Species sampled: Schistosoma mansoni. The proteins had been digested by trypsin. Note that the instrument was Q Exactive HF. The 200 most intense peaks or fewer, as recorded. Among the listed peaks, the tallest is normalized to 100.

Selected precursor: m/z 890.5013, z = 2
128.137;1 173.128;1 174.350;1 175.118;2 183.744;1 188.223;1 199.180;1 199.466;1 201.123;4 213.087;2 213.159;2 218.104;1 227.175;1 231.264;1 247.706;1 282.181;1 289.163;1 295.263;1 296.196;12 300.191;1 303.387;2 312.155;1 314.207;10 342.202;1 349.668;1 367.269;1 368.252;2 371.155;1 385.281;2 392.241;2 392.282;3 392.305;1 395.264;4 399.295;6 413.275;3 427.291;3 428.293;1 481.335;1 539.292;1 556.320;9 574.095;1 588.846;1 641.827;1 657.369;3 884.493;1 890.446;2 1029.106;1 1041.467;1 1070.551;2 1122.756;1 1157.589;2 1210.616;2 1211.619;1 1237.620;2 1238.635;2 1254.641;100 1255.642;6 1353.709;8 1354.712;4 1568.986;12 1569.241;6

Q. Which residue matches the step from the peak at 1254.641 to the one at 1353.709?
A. Taking the difference yields 99.068, in agreement with valine (V), residue mass 99.068.

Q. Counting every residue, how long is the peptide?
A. Its length is 17 residues.

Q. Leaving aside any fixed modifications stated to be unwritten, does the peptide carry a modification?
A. None to report.

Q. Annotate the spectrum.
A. 175.12 y1 +R, 289.16 y2 +N, 556.32 y5 +PGI, 657.37 y6 +T, 884.49 y8 +NL, 1070.55 y10 +GE, 1157.59 y11 +S, 1254.64 y12 +P, 1353.71 y13 +V, 201.12 b2 +LS, 314.21 b3 +L, 427.29 b4 +I, 539.29 y5-NH3, 1237.62 y12-NH3, 296.20 b3-H2O, 173.13 a2, 399.30 a4, 199.18 LI-CO internal, 213.16 IV internal, 227.18 LI internal, 371.16 PSGE internal, 413.28 SLIV internal, 428.29 b4 isotope, 1255.64 y12 isotope, 1354.71 y13 isotope

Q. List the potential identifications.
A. LSLIVPSGENLTPGINR 99%

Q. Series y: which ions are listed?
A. y1, y2, y5, y6, y8, y10, y11, y12 and y13.

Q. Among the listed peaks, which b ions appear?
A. b2, b3 and b4.

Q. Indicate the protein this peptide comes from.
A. Ryanodine receptor related (A0A3Q0KS03), residues 4051 to 4067 (other genes whose proteins hold it: 1).

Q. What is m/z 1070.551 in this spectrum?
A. Identity of m/z 1070.551: y10 - the last 10 residues (GENLTPGINR), charge 1+.